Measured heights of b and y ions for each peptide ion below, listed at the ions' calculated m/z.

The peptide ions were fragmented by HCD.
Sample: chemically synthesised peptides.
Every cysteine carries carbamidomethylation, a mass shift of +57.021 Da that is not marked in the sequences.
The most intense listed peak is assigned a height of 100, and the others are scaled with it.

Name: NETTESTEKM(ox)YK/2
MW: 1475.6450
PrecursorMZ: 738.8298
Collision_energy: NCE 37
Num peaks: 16
147.1128 19 y1
244.0928 100 b2
310.1761 24 y2
345.1405 23 b3
451.7180 4 y7++
457.2115 40 y3
516.2393 7 y8++
566.7632 7 y9++
585.3065 27 y4
617.2870 8 y10++
714.3491 13 y5
815.3968 15 y6
902.4288 41 y7
1031.4714 23 y8
1132.5190 20 y9
1233.5668 17 y10

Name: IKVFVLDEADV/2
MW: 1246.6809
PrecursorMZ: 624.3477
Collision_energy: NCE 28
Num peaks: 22
118.0863 54 y1
233.1132 100 y2
242.1863 25 b2
304.1503 13 y3
341.2547 15 b3
408.2549 4 b7++
433.1929 5 y4
472.7762 7 b8++
488.3231 20 b4
548.2198 7 y5
565.8082 10 b10++
587.3915 40 b5
661.3039 13 y6
700.4756 35 b6
760.3723 5 y7
815.5026 25 b7
907.4407 2 y8
944.5452 25 b8
1006.5092 2 y9
1015.5823 31 b9
1130.6093 54 b10
1134.6041 3 y10

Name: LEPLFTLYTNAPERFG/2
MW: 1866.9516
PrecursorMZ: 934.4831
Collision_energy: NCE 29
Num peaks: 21
243.1339 25 b2
340.1867 14 b3
379.2088 9 y3
453.2708 9 b4
600.3392 11 b5
605.3042 65 y5
676.3413 25 y6
701.3868 8 b6
708.3513 3 y12++
790.3842 30 y7
813.4197 94 y14++
814.4709 6 b7
891.4319 60 y8
977.5342 4 b8
1054.4952 100 y9
1167.5793 45 y10
1263.6620 5 b11
1268.6270 81 y11
1415.6954 61 y12
1528.7794 11 y13
1625.8323 21 y14

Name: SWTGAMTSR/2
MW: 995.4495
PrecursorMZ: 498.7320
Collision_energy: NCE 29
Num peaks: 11
175.1190 2 y1
262.1510 1 y2
274.1186 35 b2
283.1418 1 y5++
362.1763 1 y7++
363.1987 6 y3
375.1663 3 b3
494.2391 9 y4
565.2762 8 y5
622.2977 39 y6
723.3454 100 y7

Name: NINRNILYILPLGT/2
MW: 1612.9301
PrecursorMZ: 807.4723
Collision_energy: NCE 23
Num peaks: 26
120.0655 1 y1
177.0870 1 y2
228.1343 1 b2
290.1711 2 y3
387.2238 99 y4
419.7483 2 b7++
498.2783 1 b4
500.3079 31 y5
501.2800 17 b8++
557.8220 22 b9++
612.3212 1 b5
613.3920 2 y6
614.3641 10 b10++
662.8904 5 b11++
719.4324 1 b12++
725.4053 4 b6
747.9432 1 b13++
776.4553 2 y7
838.4894 12 b7
889.5393 1 y8
1001.5527 17 b8
1114.6367 37 b9
1227.7208 100 b10
1272.7675 1 y11
1386.8103 1 y12
1437.8577 1 b12

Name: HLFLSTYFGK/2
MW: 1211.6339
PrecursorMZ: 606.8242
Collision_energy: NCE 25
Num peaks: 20
147.1128 6 y1
204.1343 16 y2
251.1503 100 b2
351.2027 14 y3
398.2187 13 b3
431.7265 1 b7++
505.2607 1 b8++
511.3027 7 b4
514.2660 4 y4
533.7715 1 b9++
538.2947 1 y9++
615.3137 4 y5
699.3824 3 b6
702.3457 13 y6
815.4298 17 y7
862.4457 7 b7
962.4982 86 y8
1009.5142 6 b8
1066.5356 3 b9
1075.5823 23 y9

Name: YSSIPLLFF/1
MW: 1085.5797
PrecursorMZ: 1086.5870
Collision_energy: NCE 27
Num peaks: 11
251.1026 4 b2
313.1547 7 y2
338.1347 5 b3
426.2387 8 y3
451.2187 4 b4
548.2715 5 b5
636.3755 100 y5
661.3555 11 b6
749.4596 3 y6
774.4396 4 b7
921.5081 2 b8